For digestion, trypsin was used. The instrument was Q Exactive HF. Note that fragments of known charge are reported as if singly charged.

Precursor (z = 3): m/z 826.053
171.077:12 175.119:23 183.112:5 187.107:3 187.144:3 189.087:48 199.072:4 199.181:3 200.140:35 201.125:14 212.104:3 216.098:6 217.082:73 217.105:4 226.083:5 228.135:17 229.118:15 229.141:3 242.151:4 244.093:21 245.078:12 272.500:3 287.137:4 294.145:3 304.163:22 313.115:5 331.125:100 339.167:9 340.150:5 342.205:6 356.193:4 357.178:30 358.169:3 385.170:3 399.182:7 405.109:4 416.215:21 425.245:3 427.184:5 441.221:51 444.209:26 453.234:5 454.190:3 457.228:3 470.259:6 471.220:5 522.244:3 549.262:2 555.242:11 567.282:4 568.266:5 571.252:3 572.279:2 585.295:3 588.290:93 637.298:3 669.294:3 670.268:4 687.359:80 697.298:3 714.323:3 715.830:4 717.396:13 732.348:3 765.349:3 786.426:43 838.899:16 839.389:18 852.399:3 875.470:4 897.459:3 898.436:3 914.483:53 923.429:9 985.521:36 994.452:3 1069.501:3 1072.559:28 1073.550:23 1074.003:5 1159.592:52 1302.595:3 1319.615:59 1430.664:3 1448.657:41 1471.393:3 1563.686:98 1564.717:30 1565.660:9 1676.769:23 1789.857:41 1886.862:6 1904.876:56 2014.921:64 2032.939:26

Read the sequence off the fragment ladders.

The precursor at m/z 826.053, charge 3+, has a neutral mass of 2475.137 Da.

The y ions, taken from the C-terminus, build up from water plus a proton (19.018):
y1 175.119: +156.101 = R
y2 304.163: +129.044 = E
y3 441.221: +137.058 = H
y4 588.290: +147.069 = F
y5 687.359: +99.069 = V
y6 786.426: +99.067 = V
y7 914.483: +128.057 = Q
y8 985.521: +71.038 = A
y9 1072.559: +87.038 = S
y10 1159.592: +87.033 = S
y11 1319.615: +160.023 = C(+57.02)
y12 1448.657: +129.042 = E
y13 1563.686: +115.029 = D
y14 1676.769: +113.083 = L/I
y15 1789.857: +113.088 = L/I
y16 1904.876: +115.019 = D
y17 2032.939: +128.063 = Q
Gap from the last y ion to MH+: 443.21 = an unassigned stretch

b ladder, starting at 1.007 for a proton, read from the N-terminus:
b2 217.082: +216.075 = a gap (could be D + T, or E + S, in either order)
b3 331.125: +114.043 = N
b4 444.209: +113.084 = L/I

Result: (216.075 Da)NLQDLLDEC(+57.02)SSAQVVFHER, incomplete where a mass is shown. I and L are not distinguished.

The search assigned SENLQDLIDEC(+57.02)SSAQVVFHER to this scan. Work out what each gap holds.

- SE: calculated 216.075, observed 216.075
The peptide's calculated mass is 2475.134 Da.

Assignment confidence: high
Fragment ions: 175.119 y1; 189.087 a2; 199.072 b2-H2O; 200.140 int. NL-CO; 201.125 int. DL-CO; 216.098 int. EN-CO; 217.082 b2; 226.083 int. EN-H2O; 228.135 int. NL; 229.118 int. DL; 229.141 int. NL iso1; 242.151 int. LQ; 244.093 int. EN; 245.078 int. DE; 287.137 y2-NH3; 304.163 y2; 313.115 b3-H2O; 331.125 b3; 339.167 int. ENL-H2O; 342.205 int. DLI; 356.193 int. NLQ; 357.178 int. ENL; 405.109 int. DEC(+57.02); 416.215 a4; 427.184 b4-NH3; 441.221 y3; 444.209 b4; 457.228 int. DLID; 470.259 int. LQDL; 471.220 int. NLQD; 555.242 b5-NH3; 588.290 y4; 670.268 b6-NH3; 687.359 y5; 715.830 y12-H2O²⁺; 786.426 y6; 897.459 y7-NH3; 914.483 y7; 985.521 y8; 1072.559 y9; 1159.592 y10; 1302.595 y11-NH3; 1319.615 y11; 1430.664 y12-H2O; 1448.657 y12; 1563.686 y13; 1676.769 y14; 1789.857 y15; 1886.862 y16-H2O; 1904.876 y16; 2014.921 y17-H2O; 2032.939 y17